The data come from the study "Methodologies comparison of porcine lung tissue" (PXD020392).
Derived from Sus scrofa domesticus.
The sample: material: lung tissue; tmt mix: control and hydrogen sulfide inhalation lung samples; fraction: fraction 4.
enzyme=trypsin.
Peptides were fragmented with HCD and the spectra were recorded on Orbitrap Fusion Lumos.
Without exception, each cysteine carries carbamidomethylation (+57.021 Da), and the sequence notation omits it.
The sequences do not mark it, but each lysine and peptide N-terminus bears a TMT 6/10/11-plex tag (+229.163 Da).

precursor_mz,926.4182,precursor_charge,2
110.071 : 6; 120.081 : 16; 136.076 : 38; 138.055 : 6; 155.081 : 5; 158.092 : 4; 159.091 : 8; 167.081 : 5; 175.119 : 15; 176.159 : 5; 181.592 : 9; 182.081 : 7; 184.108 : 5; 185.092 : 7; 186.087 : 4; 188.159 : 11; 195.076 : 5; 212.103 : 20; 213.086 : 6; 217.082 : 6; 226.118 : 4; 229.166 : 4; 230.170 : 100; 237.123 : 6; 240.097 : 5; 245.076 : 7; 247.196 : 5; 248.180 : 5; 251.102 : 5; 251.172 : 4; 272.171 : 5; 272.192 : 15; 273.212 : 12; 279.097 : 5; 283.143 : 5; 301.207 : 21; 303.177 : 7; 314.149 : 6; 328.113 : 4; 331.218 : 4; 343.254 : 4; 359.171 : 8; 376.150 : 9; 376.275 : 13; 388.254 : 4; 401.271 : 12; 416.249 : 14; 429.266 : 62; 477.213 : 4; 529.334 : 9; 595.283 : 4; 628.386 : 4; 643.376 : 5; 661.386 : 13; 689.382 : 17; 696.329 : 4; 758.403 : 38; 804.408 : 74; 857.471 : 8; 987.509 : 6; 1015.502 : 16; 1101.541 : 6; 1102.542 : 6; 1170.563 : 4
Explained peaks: 182.081 is y1 +Y, 301.207 is b1 +A, 429.266 is b2 +Q, 689.382 is b4 +PY, 804.408 is b5 +D, 1015.502 is b7 +PN, 273.212 is a1, 401.271 is a2, 661.386 is a4, 987.509 is a7, 359.171 is PNF internal, 376.150 is PYD internal, 120.081 is Imm-F, 136.076 is Imm-Y, 230.170 is cleaved tag
Rank 1: AQPYDPNFYDETY
Assignment confidence: 99%
Close rivals: none in contention
Chemical formula: C83[13C]4H115N16[15N]O28
Error: +0.9 ppm
Matched intensity: 54%
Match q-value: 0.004
Order not fixed by the main ion series: P3-Y4, P6-N7, F8-T12